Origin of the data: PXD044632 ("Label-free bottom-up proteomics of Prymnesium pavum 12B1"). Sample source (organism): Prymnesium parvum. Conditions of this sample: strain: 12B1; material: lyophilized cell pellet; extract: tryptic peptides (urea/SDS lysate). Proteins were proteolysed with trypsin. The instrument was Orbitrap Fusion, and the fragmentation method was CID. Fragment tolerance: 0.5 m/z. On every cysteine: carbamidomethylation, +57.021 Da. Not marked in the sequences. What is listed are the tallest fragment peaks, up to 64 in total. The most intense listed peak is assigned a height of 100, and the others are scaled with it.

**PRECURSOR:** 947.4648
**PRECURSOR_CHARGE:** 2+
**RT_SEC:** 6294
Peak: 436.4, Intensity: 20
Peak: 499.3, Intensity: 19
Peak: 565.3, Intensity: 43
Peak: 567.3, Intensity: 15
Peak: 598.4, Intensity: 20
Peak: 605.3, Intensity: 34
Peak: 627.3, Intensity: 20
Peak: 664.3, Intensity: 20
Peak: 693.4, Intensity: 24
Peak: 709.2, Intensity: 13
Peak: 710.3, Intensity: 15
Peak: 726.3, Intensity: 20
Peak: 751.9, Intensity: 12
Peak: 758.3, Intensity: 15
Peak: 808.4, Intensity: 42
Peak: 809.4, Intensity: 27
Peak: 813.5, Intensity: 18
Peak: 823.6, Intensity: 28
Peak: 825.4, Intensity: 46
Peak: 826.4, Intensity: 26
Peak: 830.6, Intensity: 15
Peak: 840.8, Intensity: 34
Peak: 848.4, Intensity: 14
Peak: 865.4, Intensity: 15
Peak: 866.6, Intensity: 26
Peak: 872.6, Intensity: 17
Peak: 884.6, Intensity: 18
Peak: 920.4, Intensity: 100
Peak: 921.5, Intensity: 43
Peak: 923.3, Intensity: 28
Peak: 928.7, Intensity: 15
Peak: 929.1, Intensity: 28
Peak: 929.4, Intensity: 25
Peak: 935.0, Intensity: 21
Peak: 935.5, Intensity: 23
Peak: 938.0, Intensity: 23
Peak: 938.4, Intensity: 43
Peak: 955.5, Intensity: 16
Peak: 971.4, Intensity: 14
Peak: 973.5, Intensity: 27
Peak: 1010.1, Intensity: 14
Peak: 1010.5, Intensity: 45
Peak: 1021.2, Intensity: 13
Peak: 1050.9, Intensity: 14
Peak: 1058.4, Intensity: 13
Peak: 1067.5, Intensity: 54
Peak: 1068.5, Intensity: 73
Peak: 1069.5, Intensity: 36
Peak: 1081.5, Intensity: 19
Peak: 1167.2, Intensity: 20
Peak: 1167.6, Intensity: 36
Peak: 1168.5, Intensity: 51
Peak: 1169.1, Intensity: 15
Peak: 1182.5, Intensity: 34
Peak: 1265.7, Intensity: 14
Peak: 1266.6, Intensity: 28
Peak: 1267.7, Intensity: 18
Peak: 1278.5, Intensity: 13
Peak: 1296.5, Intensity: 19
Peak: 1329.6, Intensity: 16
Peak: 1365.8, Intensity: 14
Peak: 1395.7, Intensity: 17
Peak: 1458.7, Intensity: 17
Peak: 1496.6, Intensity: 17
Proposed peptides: {"AATALAVQSASGDSVEFNR": "99%"}
PTMs: none | Calculated mass: 1892.9228 Da | Intensity explained: 30% | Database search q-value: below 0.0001 | Order not shown by the fragments: A1-A6, G12-S14, F17-R19
Marked peaks: 436.4 is y3, 565.3 is y4, 664.3 is y5, 923.3 is y8, 1010.5 is y9, 1081.5 is y10, 1168.5 is y11, 1296.5 is y12, 1395.7 is y13, 499.3 is b6, 598.4 is b7, 726.3 is b8, 813.5 is b9, 884.6 is b10, 971.4 is b11, 1329.6 is b15, 1458.7 is b16, 848.4 is y7-H2O, 866.6 is y7 or b10-H2O, 938.4 is parent-H2O^2